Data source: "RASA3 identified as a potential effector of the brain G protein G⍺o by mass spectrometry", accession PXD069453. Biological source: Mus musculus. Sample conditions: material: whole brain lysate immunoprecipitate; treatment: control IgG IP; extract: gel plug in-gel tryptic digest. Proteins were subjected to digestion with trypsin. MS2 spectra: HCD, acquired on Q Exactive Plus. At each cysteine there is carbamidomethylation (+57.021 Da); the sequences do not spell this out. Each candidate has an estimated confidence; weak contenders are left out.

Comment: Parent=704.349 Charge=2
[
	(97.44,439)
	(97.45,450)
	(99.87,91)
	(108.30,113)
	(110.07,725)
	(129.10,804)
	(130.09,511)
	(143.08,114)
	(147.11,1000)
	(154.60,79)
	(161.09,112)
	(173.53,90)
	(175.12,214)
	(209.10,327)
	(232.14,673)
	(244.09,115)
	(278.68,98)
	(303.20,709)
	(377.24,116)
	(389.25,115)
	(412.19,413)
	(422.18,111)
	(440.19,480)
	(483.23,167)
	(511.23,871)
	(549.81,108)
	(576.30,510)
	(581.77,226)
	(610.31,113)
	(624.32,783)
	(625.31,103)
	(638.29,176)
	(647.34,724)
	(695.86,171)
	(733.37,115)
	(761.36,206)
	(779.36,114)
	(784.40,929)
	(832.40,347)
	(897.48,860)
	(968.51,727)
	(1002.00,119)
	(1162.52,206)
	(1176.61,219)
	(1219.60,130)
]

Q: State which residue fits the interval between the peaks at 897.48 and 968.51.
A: The spacing of 71.03 matches alanine (A), whose residue mass is 71.04.

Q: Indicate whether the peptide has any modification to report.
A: The answer is no.

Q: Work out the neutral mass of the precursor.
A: It comes to 1406.683 Da, via (m/z − 1.00728) × 2.

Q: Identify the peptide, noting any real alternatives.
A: STGGHALHAGSEGVK - 0.99

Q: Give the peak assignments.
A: y1 = 147.11; y3 = 303.20; y6 = 576.30; y7 = 647.34; y8 = 784.40; y9 = 897.48; y10 = 968.51; y13 = 1219.60; y13++ = 610.31; b5 = 440.19; b6 = 511.23; b7 = 624.32; b8 = 761.36; b9 = 832.40; b13 = 1162.52; b13++ = 581.77; y1-H2O = 129.10; y1-NH3 = 130.09; b5-H2O = 422.18; a2 = 161.09; a5 = 412.19; a6 = 483.23; a8 = 733.37; int HA = 209.10; Imm-H = 110.07

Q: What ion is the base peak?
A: The ion y1 gives the peak at m/z 147.11; it corresponds to the last residue (K), charge 1+.

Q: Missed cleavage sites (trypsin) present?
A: Zero.